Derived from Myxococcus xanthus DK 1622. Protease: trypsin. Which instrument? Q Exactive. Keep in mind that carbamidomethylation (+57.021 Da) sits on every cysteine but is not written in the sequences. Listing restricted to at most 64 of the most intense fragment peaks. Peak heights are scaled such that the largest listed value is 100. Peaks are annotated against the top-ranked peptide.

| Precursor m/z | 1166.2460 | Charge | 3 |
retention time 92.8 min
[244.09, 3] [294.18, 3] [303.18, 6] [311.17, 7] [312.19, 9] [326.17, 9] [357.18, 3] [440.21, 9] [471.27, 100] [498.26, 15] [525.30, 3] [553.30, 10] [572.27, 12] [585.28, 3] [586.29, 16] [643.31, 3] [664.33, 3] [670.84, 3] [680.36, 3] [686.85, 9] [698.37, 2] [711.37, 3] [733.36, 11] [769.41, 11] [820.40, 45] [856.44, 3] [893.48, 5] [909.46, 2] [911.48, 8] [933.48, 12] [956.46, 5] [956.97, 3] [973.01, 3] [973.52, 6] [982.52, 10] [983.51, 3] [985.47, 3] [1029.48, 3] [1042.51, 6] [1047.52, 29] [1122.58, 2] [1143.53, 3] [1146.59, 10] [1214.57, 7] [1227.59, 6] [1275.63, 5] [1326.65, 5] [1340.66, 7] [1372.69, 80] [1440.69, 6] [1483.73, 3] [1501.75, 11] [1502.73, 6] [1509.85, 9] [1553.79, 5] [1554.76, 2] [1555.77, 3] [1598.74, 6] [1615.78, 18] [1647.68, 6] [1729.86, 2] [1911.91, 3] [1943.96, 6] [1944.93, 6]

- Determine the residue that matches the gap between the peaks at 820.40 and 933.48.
  For a gap of 113.08, the match is leucine or isoleucine (L/I), with residue mass 113.08.

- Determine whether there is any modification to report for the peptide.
  No, nothing to report.

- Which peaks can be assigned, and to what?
  * 303.18 = y3 +GAR
* 471.27 = y5 +PA
* 586.29 = y6 +D
* 733.36 = y7 +F
* 820.40 = y8 +S
* 933.48 = y9 +I
* 1047.52 = y10 +N
* 1146.59 = y11 +V
* 1275.63 = y12 +E
* 1372.69 = y13 +P
* 686.85 = y13++
* 1615.78 = y15 +NE
* 1943.96 = y18 +SQL
* 311.17 = b3 +NVP
* 525.30 = b5 +LT
* 711.37 = b7 +GE
* 911.48 = b9 +SL
* 982.52 = b10 +A
* 1326.65 = b14
* 1440.69 = b15 +N
* 1553.79 = b16 +I
* 1483.73 = y14-H2O
* 1598.74 = y15-NH3
* 893.48 = b9-H2O
* 1122.58 = b12-H2O
* 244.09 = internal NE
* 294.18 = internal PLT-H2O
* 312.19 = internal PLT
* 326.17 = internal PEV
* 357.18 = internal LNE
* 440.21 = internal PEVN
* 498.26 = internal PLTGE
* 553.30 = internal PEVNI
* 585.28 = internal PLTGES

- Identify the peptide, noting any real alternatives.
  {"NVPLTGESLASADANISQLNEPEVNISFDPAGAR": "99%"}

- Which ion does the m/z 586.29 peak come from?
  m/z 586.29 is due to y6, that is, the last 6 residues (DPAGAR), charge 1+.

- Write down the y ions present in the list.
  y3, y5, y6, y7, y8, y9, y10, y11, y12, y13, y15 and y18.

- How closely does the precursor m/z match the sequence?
  The error is +1.3 ppm, given a calculated m/z of 1166.2445.

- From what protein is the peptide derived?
  Protein translocase subunit SecD (secD, Q1D3B6), residues 304 to 337.